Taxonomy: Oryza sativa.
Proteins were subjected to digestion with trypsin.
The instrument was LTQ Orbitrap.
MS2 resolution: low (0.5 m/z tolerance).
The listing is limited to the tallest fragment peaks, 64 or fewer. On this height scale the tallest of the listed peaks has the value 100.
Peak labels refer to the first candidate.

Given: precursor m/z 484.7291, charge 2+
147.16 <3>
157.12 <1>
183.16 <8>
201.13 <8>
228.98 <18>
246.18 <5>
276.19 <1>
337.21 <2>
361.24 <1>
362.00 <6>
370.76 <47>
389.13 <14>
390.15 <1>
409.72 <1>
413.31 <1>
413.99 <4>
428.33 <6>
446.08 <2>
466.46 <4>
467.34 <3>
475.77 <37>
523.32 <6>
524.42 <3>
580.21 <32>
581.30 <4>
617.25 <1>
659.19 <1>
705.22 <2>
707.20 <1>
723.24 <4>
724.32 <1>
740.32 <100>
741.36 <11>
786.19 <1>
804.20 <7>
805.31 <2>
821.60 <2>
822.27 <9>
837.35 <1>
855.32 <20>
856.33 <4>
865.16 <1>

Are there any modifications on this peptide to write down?
Yes, the peptide carries carbamidomethylation on C3.

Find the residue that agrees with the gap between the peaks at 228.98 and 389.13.
Between the peaks lies a gap of 160.15, matching cysteine (C) with carbamidomethylation, for which the residue mass is 160.03.

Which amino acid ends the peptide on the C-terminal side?
Lysine, K.

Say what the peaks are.
147.16	y1
246.18	y2
523.32	y5
580.21	y6
740.32	y7
370.76	y7²⁺
855.32	y8
228.98	b2
389.13	b3
723.24	b7
822.27	b8
804.20	b8-H2O
201.13	a2
475.77	parent-H2O²⁺
390.15	b3 iso1
524.42	y5 iso1
581.30	y6 iso1
724.32	b7 iso1
741.36	y7 iso1
805.31	b8-H2O iso1
856.33	y8 iso1

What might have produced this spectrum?
LDC[Carbamidomethyl]GGGYVK (prob. 0.99)

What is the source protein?
Calreticulin (CRO1, Q9SLY8), residues 113 to 121; the same sequence is also encoded elsewhere (other genes: 6).

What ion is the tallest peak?
The identity of the m/z 740.32 peak is y7: the last 7 residues (CGGGYVK), charge 1+.

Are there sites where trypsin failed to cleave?
None were missed.